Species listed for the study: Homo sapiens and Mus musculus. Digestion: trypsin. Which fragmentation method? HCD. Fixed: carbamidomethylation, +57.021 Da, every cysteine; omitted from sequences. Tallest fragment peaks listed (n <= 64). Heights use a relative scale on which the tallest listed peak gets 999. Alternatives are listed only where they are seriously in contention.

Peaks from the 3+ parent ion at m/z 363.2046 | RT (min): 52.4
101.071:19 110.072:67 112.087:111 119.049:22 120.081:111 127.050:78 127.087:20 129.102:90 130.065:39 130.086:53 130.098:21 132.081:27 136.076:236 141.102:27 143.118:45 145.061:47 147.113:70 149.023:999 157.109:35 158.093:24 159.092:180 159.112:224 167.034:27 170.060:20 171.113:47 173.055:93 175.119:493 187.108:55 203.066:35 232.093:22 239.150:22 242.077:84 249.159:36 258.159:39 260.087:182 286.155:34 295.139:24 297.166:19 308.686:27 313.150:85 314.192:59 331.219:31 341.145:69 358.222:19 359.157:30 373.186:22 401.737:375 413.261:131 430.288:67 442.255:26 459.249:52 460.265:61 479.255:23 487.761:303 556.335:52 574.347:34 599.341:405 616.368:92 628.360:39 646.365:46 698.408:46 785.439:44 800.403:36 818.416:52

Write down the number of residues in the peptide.
Length: 9 residues.

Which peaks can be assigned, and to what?
m/z 175.12: y1 +R
m/z 331.22: y2 +R
m/z 430.29: y3 +V
m/z 616.37: y4 +W
m/z 308.69: y4 2+
m/z 358.22: y5 2+ +V
m/z 401.74: y6 2+ +S
m/z 459.25: y7 2+ +D
m/z 487.76: y8 2+ +G
m/z 171.11: b2 +IG
m/z 157.11: y1-H2O
m/z 158.09: y1-NH3
m/z 314.19: y2-NH3
m/z 413.26: y3-NH3
m/z 599.34: y4-NH3
m/z 698.41: y5-NH3
m/z 785.44: y6-NH3
m/z 143.12: a2
m/z 145.06: GD-CO internal
m/z 159.11: SV-CO internal
m/z 173.06: GD internal
m/z 187.11: SV internal
m/z 203.07: DS internal
m/z 242.08: GDS-H2O internal
m/z 258.16: VW-CO internal
m/z 260.09: GDS internal
m/z 286.16: VW internal
m/z 359.16: GDSV internal
m/z 373.19: SVW internal
m/z 442.26: WVR internal
m/z 112.09: immonium R-NH3
m/z 159.09: immonium W

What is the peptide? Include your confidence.
IGDSVWVRR
ID confidence: confident, 99%
Lower-ranked matches: none

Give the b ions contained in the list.
b2.

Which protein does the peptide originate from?
Gag-Pol polyprotein (A0A240FAT1, Mus musculus), residues 1658 to 1666; number of other genes with the same peptide: 6.

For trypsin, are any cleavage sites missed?
No cut occurred after R8, so the count is 1.

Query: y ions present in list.
y1, y2, y3, y4, y5, y6, y7 and y8.